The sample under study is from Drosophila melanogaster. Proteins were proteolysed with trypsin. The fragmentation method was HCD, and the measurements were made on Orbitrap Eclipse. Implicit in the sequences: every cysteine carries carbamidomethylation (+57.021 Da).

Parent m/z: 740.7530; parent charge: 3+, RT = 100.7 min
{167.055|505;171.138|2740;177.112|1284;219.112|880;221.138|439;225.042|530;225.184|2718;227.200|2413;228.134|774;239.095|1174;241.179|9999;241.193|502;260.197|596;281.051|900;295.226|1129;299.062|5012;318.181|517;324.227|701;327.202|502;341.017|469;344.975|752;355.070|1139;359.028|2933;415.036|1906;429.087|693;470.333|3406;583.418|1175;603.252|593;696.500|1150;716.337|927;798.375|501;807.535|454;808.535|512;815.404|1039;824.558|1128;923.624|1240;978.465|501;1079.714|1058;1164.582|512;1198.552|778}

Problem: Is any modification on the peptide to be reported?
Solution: No, none to report.

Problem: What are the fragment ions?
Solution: y2 (260.197) | y4 (470.333) | y5 (583.418) | y6 (696.500) | y7 (824.558) | y8 (923.624) | y10 (1079.714) | b5 (603.252) | b6 (716.337) | b7 (815.404) | b8 (978.465) | b10 (1198.552) | y7-NH3 (807.535) | b7-NH3 (798.375) | internal LLP (324.227) | internal NLV (327.202)

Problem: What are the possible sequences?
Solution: SCIQNLVYYGVVQLLPILK, probability 0.99